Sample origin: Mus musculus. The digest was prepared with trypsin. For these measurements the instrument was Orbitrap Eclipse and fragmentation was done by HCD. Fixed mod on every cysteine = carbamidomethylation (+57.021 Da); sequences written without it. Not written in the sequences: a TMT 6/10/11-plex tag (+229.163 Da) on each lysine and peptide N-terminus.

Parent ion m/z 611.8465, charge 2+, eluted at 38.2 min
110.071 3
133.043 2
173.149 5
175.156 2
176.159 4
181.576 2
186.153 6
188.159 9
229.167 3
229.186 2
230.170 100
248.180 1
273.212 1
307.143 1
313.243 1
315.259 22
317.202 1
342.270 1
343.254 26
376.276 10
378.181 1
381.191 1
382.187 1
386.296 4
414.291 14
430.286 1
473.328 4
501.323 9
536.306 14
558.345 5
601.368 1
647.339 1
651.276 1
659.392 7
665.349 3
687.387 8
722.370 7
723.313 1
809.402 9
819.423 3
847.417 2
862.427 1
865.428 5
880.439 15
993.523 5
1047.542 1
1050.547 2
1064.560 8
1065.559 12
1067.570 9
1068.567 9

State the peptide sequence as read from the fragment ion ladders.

For the precursor at m/z 611.8465 in charge state 2+, the neutral mass is 1221.678 Da.

The y series is read from the C-terminus and starts from water plus a proton (19.018):
y1 376.276: +357.258 = K(+229.16)
y2 536.306: +160.030 = C(+57.02)
y3 665.349: +129.043 = E
y4 722.370: +57.021 = G
y5 809.402: +87.032 = S
y6 880.439: +71.037 = A
How far from the last y ion to MH+? 342.25 = L/I with the terminal +229.16

Reading from the N-terminal end, the b series starts at a proton (1.007):
b1 343.254: +342.247 = L/I with the terminal +229.16
b2 414.291: +71.037 = A
b3 501.323: +87.032 = S
b4 558.345: +57.022 = G
b5 687.387: +129.042 = E
b6 847.417: +160.030 = C(+57.02)
From the last b ion to the whole peptide (MH+, less water): 357.26 = K(+229.16)

The spectrum matches LASGECK, whose calculated mass is 1221.679 Da. Caveat: nothing in these steps tells L from I.

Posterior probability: 99%
Peak assignments: [(133.043, "imm C(cam)"), (230.170, "whole tag"), (315.259, "a1+"), (343.254, "b1+"), (376.276, "y1+"), (386.296, "a2+"), (414.291, "b2+"), (473.328, "a3+"), (501.323, "b3+"), (536.306, "y2+"), (558.345, "b4+"), (647.339, "y3-H2O+"), (659.392, "a5+"), (665.349, "y3+"), (687.387, "b5+"), (722.370, "y4+"), (809.402, "y5+"), (819.423, "a6+"), (847.417, "b6+"), (862.427, "y6-H2O+"), (880.439, "y6+")]